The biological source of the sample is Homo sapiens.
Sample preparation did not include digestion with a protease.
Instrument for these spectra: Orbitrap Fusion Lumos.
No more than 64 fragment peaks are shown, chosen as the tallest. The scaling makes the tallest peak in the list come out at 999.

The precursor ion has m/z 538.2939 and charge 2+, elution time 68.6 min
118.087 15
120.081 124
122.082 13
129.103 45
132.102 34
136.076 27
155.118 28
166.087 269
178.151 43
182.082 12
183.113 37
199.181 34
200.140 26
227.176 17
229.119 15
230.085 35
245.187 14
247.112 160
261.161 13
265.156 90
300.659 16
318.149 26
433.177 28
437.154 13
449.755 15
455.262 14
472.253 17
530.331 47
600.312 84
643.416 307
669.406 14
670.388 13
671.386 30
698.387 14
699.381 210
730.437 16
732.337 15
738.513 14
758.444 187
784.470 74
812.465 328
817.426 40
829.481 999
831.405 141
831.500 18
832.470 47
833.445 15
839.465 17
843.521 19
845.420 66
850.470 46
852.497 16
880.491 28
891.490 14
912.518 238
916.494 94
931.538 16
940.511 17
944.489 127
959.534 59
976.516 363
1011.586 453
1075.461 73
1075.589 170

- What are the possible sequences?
  VM(ox)ADIRELI, probability 99%

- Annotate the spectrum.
  - 132.102: y1
- 183.113: b2-CH4SO
- 227.176: y2-H2O
- 229.119: int. DI
- 245.187: y2
- 247.112: b2
- 318.149: b3
- 433.177: b4
- 530.331: y4
- 643.416: y5
- 758.444: y6
- 829.481: y7
- 831.405: b7
- 880.491: b8-CH4SO
- 912.518: y8-CH4SO
- 916.494: a8
- 944.489: b8
- 976.516: y8
- 1075.589: p

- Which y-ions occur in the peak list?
  y1, y2, y4, y5, y6, y7 and y8.

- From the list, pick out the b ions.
  b2, b3, b4, b7 and b8.